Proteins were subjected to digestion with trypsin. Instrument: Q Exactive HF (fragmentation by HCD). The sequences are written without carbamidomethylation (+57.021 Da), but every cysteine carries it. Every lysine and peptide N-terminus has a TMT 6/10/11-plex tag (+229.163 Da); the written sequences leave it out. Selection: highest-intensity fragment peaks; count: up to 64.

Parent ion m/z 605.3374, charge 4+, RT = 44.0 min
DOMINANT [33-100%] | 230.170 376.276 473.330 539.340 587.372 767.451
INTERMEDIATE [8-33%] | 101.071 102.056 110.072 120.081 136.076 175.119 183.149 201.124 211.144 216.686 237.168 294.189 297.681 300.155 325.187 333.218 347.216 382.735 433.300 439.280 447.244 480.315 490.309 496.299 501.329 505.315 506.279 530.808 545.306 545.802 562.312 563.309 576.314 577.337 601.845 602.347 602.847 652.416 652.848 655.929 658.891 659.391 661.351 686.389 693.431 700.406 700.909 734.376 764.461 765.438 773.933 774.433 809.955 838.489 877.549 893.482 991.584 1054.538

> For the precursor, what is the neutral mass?
The calculation (m/z − 1.00728) × 4 returns 2417.320 Da.

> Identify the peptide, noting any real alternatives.
IHNVALNCSTQLADLYK
Est. probability: 99%

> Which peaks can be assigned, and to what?
y1+	376.28
y2+	539.34
whole tag	230.17
y4+	767.45
b7++	496.30
b5++	382.74
y5+	838.49
b8++	576.31
imm(H)	110.07
imm(Y)	136.08
y3+	652.42
b4++	347.22
b6+	877.55
b5+	764.46
imm(Q)	101.07
b3++	297.68
b7+	991.58
b6++	439.28
b4+	693.43
b10-H2O++	661.35
b11++	734.38
b2+	480.32
LAD internal	300.16
b3-NH3+	577.34

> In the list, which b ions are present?
b2, b3, b4, b5, b6, b7, b8 and b11.

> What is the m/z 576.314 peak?
The ion b8++ accounts for m/z 576.314: the first 8 residues (IHNVALNC), charge 2+.